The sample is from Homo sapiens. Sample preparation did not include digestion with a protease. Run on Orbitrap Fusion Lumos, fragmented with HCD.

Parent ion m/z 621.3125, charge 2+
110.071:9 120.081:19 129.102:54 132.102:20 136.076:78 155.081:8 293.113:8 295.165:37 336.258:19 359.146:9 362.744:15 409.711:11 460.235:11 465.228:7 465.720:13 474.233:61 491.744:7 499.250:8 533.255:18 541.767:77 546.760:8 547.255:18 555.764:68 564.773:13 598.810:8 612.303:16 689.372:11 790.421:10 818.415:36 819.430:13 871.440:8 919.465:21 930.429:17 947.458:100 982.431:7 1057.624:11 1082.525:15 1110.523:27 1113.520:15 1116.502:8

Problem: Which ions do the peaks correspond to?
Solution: imm F = 120.08 | y1 = 132.10 | imm Y = 136.08 | int(EY) = 293.11 | y2 = 295.17 | b6^2 = 409.71 | b7-H2O^2 = 465.23 | b7-NH3^2 = 465.72 | b7^2 = 474.23 | b8-H2O^2 = 546.76 | b8-NH3^2 = 547.26 | b8^2 = 555.76 | precursor-H2O^2 = 612.30 | b5 = 689.37 | a6 = 790.42 | b6 = 818.42 | a7 = 919.47 | b7-NH3 = 930.43 | b7 = 947.46 | a8 = 1082.53 | b8 = 1110.52 | y8 = 1113.52

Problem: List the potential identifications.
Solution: KQREFEEYI
Match probability: 95%

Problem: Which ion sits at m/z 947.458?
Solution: The peak at m/z 947.458 belongs to b7, i.e. the first 7 residues (KQREFEE), charge 1+.